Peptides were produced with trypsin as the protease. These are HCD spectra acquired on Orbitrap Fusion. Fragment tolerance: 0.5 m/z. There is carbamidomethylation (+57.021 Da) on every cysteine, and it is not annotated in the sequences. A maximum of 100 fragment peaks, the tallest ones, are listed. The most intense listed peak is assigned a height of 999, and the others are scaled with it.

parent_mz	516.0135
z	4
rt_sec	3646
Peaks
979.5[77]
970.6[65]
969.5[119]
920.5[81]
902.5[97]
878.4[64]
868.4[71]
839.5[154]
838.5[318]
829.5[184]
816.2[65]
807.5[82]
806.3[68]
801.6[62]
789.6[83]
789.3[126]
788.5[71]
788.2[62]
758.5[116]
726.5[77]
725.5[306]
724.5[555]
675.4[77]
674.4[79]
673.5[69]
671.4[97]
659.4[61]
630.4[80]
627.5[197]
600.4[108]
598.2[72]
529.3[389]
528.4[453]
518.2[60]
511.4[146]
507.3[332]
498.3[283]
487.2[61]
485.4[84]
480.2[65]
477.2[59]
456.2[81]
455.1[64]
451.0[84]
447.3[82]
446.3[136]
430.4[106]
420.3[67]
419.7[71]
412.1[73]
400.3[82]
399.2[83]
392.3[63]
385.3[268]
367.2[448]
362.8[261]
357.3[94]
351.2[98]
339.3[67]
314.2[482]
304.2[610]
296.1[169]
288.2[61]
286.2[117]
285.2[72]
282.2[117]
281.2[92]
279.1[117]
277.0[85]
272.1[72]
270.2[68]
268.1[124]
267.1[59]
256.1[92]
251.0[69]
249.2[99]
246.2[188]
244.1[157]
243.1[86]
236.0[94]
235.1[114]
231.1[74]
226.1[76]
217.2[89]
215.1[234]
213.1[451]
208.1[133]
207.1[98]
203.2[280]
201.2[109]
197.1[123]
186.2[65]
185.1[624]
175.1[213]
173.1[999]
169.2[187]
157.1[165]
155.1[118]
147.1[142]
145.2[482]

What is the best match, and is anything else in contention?
ATEGKDVDYLMNPVQRPK (confidence 99%)

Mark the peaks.
147.1 y1 +K | 400.3 y3 +RP | 528.4 y4 +Q | 627.5 y5 +V | 314.2 y5^2 | 724.5 y6 +P | 362.8 y6^2 | 838.5 y7 +N | 969.5 y8 +M | 485.4 y8^2 | 173.1 b2 +AT | 351.2 b7^2 | 979.5 b9 +DY | 155.1 b2-H2O | 145.2 a2 | 673.5 a7 | 244.1 y2 or b5^2 | 725.5 y6 M+1 | 839.5 y7 M+1 | 970.6 y8 M+1